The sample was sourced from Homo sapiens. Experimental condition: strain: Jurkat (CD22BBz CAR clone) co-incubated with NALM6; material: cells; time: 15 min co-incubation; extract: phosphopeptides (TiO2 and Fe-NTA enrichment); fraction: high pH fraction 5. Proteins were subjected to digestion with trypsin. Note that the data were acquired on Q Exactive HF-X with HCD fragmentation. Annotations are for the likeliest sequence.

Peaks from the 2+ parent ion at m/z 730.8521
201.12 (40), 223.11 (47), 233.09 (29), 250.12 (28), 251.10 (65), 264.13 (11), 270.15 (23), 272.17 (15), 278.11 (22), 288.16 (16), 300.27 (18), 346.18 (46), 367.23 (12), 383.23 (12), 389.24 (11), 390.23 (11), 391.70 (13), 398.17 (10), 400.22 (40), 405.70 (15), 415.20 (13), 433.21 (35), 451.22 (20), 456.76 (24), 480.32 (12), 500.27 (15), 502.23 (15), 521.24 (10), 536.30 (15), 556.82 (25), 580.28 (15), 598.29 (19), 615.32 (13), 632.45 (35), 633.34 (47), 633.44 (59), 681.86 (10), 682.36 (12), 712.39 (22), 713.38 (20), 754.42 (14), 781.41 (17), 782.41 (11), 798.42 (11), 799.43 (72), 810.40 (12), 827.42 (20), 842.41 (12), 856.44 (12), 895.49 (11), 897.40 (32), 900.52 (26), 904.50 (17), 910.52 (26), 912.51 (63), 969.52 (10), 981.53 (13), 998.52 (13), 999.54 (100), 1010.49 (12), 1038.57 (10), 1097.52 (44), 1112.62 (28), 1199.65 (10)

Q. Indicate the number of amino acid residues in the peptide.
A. It contains 12 residues.

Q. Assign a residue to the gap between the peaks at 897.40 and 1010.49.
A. Taking the difference yields 113.09, in agreement with leucine or isoleucine (L/I), residue mass 113.08.

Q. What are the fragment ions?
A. 536.30 -> y4 | 633.34 -> y5 | 897.40 -> y7 | 1010.49 -> y8 | 1097.52 -> y9 | 251.10 -> b2 | 451.22 -> b4 | 389.24 -> y3-H2O | 390.23 -> y3-NH3 | 712.39 -> y6-H2O | 713.38 -> y6-NH3 | 799.43 -> y7-H3PO4 | 400.22 -> y7-H3PO4++ | 912.51 -> y8-H3PO4 | 456.76 -> y8-H3PO4++ | 999.54 -> y9-H3PO4 | 500.27 -> y9-H3PO4++ | 1112.62 -> y10-H3PO4 | 556.82 -> y10-H3PO4++ | 1199.65 -> y11-H3PO4 | 233.09 -> b2-H2O | 346.18 -> b3-H2O | 433.21 -> b4-H2O | 827.42 -> b8-H3PO4 | 223.11 -> a2 | 681.86 -> p-H3PO4++ | 201.12 -> SI internal | 270.15 -> SIS-H2O internal | 288.16 -> SIS internal | 682.36 -> p-H3PO4++ isotope

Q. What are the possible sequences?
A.
  YSISLS[+79.9663]PPEQQK[+4.0251] 0.99

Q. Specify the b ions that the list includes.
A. b2 and b4.

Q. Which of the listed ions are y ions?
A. y4, y5, y7, y8 and y9.

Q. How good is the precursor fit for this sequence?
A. Calculated m/z: 730.8522; error: -0.1 ppm.

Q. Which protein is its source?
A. Arf-GAP with coiled-coil, ANK repeat and PH domain-containing protein 2 (ACAP2, Q15057), residues 516 to 527.